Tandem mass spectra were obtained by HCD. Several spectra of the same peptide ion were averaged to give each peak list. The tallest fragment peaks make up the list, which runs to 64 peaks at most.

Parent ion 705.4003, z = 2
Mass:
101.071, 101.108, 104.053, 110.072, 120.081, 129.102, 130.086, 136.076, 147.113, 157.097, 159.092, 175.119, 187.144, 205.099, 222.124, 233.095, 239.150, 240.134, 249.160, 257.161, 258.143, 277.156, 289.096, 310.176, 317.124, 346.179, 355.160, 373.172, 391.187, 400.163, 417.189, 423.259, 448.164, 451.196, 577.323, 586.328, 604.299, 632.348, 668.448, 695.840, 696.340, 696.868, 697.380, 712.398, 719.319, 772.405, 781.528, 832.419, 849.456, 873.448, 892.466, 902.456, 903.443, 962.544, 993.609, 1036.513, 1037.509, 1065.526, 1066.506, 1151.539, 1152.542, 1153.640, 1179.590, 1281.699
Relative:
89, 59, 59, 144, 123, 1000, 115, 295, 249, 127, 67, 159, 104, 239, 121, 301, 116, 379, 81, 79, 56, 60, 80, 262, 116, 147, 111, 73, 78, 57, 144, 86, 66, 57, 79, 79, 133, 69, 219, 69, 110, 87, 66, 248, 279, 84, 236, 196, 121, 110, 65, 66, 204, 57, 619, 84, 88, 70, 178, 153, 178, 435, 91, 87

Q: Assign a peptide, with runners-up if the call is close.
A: KQC[+57.0215]PDLPLLVAR
Confidence in the match: secure
Alternative assignments: none

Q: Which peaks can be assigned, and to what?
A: 101.071 immonium Q | 101.108 a1 | 175.119 y1 | 239.150 b2-H2O | 240.134 b2-NH3 | 257.161 b2 | 400.163 b3-NH3 | 417.189 b3 | 577.323 y10++ | 632.348 y11-H2O++ | 668.448 y6 | 781.528 y7 | 993.609 y9 | 1153.640 y10 | 1281.699 y11

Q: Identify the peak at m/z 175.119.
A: At m/z 175.119 the ion is y1, which denotes the last residue (R), charge 1+.

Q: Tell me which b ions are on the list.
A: b2 and b3.

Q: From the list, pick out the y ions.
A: y1, y6, y7, y9, y10 and y11.